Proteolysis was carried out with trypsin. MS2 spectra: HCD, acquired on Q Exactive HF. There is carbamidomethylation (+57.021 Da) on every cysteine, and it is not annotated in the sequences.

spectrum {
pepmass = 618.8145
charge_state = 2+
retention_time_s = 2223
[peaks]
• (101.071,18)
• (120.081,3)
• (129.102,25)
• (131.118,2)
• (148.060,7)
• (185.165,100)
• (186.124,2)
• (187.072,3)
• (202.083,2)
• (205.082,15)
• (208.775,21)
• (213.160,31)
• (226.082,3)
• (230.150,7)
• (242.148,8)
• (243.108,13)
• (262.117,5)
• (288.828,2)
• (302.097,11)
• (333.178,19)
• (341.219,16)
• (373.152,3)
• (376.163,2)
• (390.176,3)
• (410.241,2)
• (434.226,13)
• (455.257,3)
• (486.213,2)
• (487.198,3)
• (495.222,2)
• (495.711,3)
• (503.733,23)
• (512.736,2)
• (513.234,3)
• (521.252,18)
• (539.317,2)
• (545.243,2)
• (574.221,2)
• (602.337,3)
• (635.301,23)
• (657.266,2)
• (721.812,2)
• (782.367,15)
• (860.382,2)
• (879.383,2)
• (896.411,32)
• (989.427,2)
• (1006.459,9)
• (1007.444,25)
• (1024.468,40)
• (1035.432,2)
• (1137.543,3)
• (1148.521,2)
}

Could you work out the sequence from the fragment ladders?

Precursor m/z = 618.8145, charge = 2+, neutral mass = 1235.614 Da.

y-ion ladder, read starting at the C-terminus, from H2O plus a proton (19.018):
y1 148.060: +129.042 = E
y2 205.082: +57.022 = G
y3 333.178: +128.096 = K
y4 434.226: +101.048 = T
y5 521.252: +87.026 = S
y6 635.301: +114.049 = N
y7 782.367: +147.066 = F
y8 896.411: +114.044 = N
y9 1024.468: +128.057 = Q
y10 1137.543: +113.075 = L/I
Subtracting the last y ion from MH+: 99.08 = V

b series, read from the N-terminus, beginning at a proton (1.007):
b2 213.160: +212.153 = a gap that fits L/I + V (order open)
b3 341.219: +128.059 = Q
b4 455.257: +114.038 = N
b5 602.337: +147.080 = F

VIQNFNSTKGE matches; calculated mass 1235.615 Da. Caveat: nothing in these steps tells L from I.

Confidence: 0.99
Peak assignments: 101.071: imm. Q, 120.081: imm. F, 148.060: y1, 185.165: a2, 186.124: internal KG, 187.072: y2-H2O, 202.083: internal NS, 205.082: y2, 213.160: b2, 230.150: internal TK, 242.148: internal IQ, 243.108: internal QN, 262.117: internal NF, 333.178: y3, 341.219: b3, 376.163: internal NFN, 390.176: internal QNF, 434.226: y4, 455.257: b4, 503.733: y9-H2O²⁺, 512.736: y9²⁺, 513.234: y9²⁺ isotope, 521.252: y5, 602.337: b5, 635.301: y6, 782.367: y7, 879.383: y8-NH3, 896.411: y8, 1006.459: y9-H2O, 1007.444: y9-NH3, 1024.468: y9, 1137.543: y10